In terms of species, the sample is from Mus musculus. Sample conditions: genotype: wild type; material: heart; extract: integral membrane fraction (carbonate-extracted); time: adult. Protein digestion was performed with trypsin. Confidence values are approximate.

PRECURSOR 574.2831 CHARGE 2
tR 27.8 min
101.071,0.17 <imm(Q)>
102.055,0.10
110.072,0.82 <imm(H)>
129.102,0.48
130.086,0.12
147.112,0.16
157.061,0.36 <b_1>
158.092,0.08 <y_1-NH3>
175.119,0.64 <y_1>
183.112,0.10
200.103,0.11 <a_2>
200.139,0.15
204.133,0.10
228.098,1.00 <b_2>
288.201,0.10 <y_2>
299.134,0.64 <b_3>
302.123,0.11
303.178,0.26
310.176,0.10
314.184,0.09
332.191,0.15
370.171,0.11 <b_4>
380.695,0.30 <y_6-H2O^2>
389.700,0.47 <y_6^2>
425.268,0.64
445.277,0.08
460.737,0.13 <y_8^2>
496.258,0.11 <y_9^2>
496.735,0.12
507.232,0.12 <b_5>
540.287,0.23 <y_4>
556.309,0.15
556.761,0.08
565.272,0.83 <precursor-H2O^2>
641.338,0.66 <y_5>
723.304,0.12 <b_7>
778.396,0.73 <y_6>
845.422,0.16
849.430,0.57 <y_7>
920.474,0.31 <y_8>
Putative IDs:
1) (fo)-QAAAHTDHLR (90%)
Modified residues: formylation on the N-terminus | Theoretical neutral mass: 1146.5530 Da | Cleavages seen: 9 of 9 | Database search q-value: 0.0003 | Source protein: MICOS complex subunit Mic60 (Immt, Q8CAQ8) | Location: 485-494 | Precursor neutral mass: 1146.552 Da | Order not shown by the fragments: none